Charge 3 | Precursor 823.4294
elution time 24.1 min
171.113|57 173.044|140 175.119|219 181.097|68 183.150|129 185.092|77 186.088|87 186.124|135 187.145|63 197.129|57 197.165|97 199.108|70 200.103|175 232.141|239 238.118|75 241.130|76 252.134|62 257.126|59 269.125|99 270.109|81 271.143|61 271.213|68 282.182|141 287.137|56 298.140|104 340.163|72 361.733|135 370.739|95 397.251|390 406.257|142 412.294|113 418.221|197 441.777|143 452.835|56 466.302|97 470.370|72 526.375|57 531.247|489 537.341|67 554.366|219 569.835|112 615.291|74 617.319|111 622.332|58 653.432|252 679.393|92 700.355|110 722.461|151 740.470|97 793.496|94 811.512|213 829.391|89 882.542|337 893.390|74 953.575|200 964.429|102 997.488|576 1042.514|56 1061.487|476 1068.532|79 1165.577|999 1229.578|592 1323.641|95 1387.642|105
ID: [Carbamidomethyl]-KIIAAVSAAAQGTPAPAEM[Oxidation]AQWGR - 75%; alternatively K[Carbamidomethyl]IIAAVSAAAQGTPAPAEM[Oxidation]AQWGR - 15%
Organism: Nitrospira moscoviensis
Peak annotations under the best match: 171.11 int AV; 175.12 y1; 181.10 int TP-H2O; 186.09 int QG; 186.12 b1; 199.11 int TP; 200.10 int AQ; 232.14 y2; 257.13 int AQG; 269.13 int QGT-H2O; 271.21 a2; 282.18 b2-NH3; 287.14 int QGT; 298.14 int PAE; 361.73 b7-H2O^2+; 370.74 b7^2+; 397.25 b8-H2O^2+; 406.26 b8^2+; 412.29 b3; 418.22 y3; 441.78 b9^2+; 466.30 b4-NH3; 526.38 a5; 531.25 y9^2+; 537.34 b5-NH3; 554.37 b5; 569.84 b12^2+; 615.29 y11^2+; 617.32 y5; 653.43 b6; 700.36 y6-CH4SO; 722.46 b7-H2O; 740.47 b7; 793.50 b8-H2O; 811.51 b8; 829.39 y16^2+; 882.54 b9; 893.39 y7; 953.58 b10; 964.43 y8; 997.49 y9-CH4SO; 1061.49 y9; 1165.58 y11-CH4SO; 1229.58 y11; 1323.64 y13-CH4SO; 1387.64 y13

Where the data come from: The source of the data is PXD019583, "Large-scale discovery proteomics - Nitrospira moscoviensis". Sample from Nitrospira moscoviensis. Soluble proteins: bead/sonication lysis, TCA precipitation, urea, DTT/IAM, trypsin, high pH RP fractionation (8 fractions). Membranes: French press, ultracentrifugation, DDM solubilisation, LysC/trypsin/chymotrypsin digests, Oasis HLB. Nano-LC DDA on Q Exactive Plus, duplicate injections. Recorded for this sample: strain: M-1; genome: NZ_CP011801.1; material: cells; medium: NOB mineral salts medium with nitrite; setting: membrane bioreactor, steady state; extract: membrane protein fraction (DDM solubilised). The proteins had been digested by trypsin.